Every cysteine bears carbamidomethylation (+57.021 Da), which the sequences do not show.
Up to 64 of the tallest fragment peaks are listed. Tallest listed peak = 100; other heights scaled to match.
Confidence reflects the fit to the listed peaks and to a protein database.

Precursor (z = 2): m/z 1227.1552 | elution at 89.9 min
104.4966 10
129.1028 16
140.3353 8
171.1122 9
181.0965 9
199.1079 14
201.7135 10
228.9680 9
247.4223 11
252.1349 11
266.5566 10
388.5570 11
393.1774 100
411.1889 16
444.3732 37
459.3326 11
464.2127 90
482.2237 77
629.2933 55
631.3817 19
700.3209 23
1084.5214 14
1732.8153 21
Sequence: [-17.0265]-QTPTAFAVLGYDSVYLLGDAIKK (90%)
Mass error: +2.8 ppm
Intensity explained: 74%
Bonds covered: 6 of 22
Neutral mass: 2452.296 Da
Residues whose order the peaks leave open: Q1-T4, V8-L17, G18-D19, A20-K23
Labelled peaks:
* 393.1774 = b4-H2O
* 464.2127 = b5-H2O
* 482.2237 = b5
* 629.2933 = b6
* 700.3209 = b7
* 631.3817 = y6
* 411.1889 = b4
* 129.1028 = y1-H2O
* 199.1079 = TP internal
* 459.3326 = y4
* 171.1122 = AV internal
* 181.0965 = TP-H2O internal

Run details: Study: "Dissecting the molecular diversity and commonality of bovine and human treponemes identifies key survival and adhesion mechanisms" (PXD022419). The sample: material: cell pellet. The digestion used trypsin. MS instrument: Q Exactive.